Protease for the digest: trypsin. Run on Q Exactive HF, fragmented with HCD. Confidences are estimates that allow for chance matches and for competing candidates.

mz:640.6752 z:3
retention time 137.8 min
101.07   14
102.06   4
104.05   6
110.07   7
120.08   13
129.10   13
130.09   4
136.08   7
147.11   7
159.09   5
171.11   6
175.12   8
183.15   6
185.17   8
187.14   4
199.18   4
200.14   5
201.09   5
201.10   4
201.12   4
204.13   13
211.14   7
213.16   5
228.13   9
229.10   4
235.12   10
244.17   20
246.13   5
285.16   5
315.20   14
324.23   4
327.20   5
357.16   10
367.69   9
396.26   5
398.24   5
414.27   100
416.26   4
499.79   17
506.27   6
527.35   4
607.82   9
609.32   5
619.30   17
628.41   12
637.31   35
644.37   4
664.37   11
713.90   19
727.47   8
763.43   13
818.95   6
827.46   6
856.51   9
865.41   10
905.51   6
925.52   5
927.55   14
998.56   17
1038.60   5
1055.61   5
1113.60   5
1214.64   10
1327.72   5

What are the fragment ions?
101.07 is immonium Q, 102.06 is immonium E, 104.05 is immonium M, 110.07 is immonium H, 129.10 is y1-H2O, 130.09 is y1-NH3, 147.11 is y1, 171.11 is VA internal, 185.17 is LV-CO internal, 201.09 is AE internal, 201.12 is LS internal, 213.16 is LV internal, 229.10 is MP internal, 235.12 is b2, 244.17 is y2, 315.20 is y3, 357.16 is PMQ internal, 367.69 is b7 2+, 396.26 is y4-H2O, 414.27 is y4, 506.27 is b5, 527.35 is y5, 609.32 is a6, 619.30 is b6-H2O, 628.41 is y6, 637.31 is b6, 727.47 is y7, 856.51 is y8, 865.41 is b8, 927.55 is y9, 1055.61 is y10

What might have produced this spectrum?
HPALSMPMQAEVTLVAPK
Conf.: 0.99

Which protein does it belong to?
Immunoglobulin superfamily member 21 (IGSF21, Q96ID5), residues 325 to 342.

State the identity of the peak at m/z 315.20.
m/z: 315.20 | Ion: y3 | Description: the last 3 residues (APK), charge 1+

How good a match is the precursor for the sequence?
The calculated m/z is 640.6742, so the error is +1.5 ppm.

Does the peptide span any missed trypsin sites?
It has none.